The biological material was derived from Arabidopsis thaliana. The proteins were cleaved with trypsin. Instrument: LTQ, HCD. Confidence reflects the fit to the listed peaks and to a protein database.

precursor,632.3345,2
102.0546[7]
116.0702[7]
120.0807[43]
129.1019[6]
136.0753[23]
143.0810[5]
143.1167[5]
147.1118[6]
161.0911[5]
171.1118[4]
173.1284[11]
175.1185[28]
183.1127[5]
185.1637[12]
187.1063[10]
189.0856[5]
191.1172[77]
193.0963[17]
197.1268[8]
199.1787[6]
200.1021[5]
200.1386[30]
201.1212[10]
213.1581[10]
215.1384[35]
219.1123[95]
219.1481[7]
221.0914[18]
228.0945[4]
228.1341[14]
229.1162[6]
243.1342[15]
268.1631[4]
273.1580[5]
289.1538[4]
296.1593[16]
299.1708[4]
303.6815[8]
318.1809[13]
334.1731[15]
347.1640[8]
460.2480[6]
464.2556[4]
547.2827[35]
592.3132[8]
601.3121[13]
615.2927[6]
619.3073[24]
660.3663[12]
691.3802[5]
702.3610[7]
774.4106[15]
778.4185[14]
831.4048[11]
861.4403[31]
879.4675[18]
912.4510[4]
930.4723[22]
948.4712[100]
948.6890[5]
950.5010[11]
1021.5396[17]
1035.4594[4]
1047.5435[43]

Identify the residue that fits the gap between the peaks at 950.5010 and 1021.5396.
The step is 71.0386; alanine (A) has residue mass 71.0371 and matches it.

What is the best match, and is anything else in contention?
EIAATSVQAAFR
Est. probability: 90%
Also possible: none found

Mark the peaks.
102.0546 [a1], 120.0807 [imm F], 175.1185 [y1], 215.1384 [a2], 243.1342 [b2], 296.1593 [b3-H2O], 299.1708 [VQA internal], 464.2556 [y4], 592.3132 [y5], 691.3802 [y6], 778.4185 [y7], 879.4675 [y8], 950.5010 [y9], 1021.5396 [y10]
Likely also present: AFVSSNLSLGDR [z=2] - 219.1123 [b2], 318.1809 [b3], 347.1640 [y3], 460.2480 [y4], 547.2827 [y5], 660.3663 [y6], 774.4106 [y7], 861.4403 [y8], 948.4712 [y9], 1047.5435 [y10]